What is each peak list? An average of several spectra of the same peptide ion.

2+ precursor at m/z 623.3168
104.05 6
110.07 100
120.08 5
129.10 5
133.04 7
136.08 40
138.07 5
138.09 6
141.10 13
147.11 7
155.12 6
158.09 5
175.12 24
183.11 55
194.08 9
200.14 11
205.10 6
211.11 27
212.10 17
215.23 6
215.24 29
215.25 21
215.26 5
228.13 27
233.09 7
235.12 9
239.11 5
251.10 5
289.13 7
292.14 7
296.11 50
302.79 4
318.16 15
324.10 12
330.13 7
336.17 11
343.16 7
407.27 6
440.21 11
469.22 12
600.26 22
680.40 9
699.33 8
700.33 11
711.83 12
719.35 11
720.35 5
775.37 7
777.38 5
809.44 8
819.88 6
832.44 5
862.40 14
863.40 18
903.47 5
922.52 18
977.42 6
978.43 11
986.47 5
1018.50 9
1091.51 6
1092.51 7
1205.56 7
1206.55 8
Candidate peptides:
- INDAIFYYAR: confident, 99%
Mods: none
Elemental formula: C59H84N14O16
Theoretical neutral mass: 1244.6190 Da
Intensity explained: 22%
Backbone bonds with an ion: 5 of 9
Order not shown by the fragments: I1-N2, F6-A9
Ion assignments: 120.08 -> imm(F), 136.08 -> imm(Y), 158.09 -> y(1)-17, 175.12 -> y(1), 200.14 -> a(2), 211.11 -> b(2)-17, 228.13 -> b(2), 343.16 -> b(3), 719.35 -> y(5), 720.35 -> y(5) iso1, 832.44 -> y(6), 903.47 -> y(7), 1018.50 -> y(8)

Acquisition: Source organism: Escherichia coli. Fragmentation was carried out by HCD.